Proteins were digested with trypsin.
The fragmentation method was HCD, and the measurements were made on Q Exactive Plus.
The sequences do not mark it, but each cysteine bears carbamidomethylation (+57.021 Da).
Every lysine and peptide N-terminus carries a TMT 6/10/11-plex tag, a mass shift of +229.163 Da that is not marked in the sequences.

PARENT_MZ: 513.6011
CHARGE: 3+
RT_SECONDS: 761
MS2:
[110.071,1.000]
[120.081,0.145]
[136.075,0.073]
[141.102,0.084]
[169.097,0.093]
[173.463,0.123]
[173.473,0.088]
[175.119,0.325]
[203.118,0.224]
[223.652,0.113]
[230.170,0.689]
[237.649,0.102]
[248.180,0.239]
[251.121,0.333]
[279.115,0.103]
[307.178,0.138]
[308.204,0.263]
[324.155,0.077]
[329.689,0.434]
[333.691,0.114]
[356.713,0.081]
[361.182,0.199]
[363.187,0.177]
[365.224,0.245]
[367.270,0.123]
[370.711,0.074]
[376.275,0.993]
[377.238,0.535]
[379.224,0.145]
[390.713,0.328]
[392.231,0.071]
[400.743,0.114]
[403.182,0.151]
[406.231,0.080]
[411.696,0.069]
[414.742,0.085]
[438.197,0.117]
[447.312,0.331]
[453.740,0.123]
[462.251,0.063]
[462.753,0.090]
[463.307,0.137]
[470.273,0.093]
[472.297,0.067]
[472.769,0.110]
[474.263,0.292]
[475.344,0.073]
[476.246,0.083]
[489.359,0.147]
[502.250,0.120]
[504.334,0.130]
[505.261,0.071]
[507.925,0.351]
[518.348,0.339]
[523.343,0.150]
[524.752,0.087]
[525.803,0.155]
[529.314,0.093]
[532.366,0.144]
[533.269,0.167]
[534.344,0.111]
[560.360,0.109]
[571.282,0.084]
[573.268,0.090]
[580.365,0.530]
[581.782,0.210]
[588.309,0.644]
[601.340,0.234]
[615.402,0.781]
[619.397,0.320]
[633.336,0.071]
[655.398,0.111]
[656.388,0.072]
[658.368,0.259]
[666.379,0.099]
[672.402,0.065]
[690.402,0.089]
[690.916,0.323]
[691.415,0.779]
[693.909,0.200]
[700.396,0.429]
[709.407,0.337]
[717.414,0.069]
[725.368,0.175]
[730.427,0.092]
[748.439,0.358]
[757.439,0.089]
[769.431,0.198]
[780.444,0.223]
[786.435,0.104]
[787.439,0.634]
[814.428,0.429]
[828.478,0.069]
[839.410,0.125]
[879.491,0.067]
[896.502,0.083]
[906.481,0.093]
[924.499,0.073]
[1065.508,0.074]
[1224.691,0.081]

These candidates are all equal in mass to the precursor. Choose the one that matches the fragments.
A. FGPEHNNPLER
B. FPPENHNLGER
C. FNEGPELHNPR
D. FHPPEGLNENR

The answer is B. Ion types: b and y; matched: 3 for A, 13 for B, 4 for C and 3 for D.

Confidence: very high
Fragment annotation: 110.071 imm H; 120.081 imm F; 175.119 y(1)+; 230.170 intact tag; 324.155 PPE internal; 361.182 y(3)+; 363.187 y(6)++; 377.238 b(1)+; 411.696 y(7)-NH3++; 438.197 PPEN internal; 474.263 y(4)+; 476.246 b(6)++; 507.925 precursor-NH3+++; 524.752 b(7)-NH3++; 533.269 b(7)++; 571.282 y(5)-NH3+; 573.268 y(10)-NH3++; 581.782 y(10)++; 588.309 y(5)+; 725.368 y(6)+; 786.435 a(5)+; 814.428 b(5)+; 839.410 y(7)+; 1065.508 y(9)+
Likely co-fragmented peptide: EIEVSHPAAK, 3+, precursor 513.64. Ions: 376.275 y(1)+; 447.312 y(2)+; 472.297 b(2)+; 518.348 y(3)+; 601.340 b(3)+; 615.402 y(4)+; 787.439 b(5)+; 924.499 b(6)+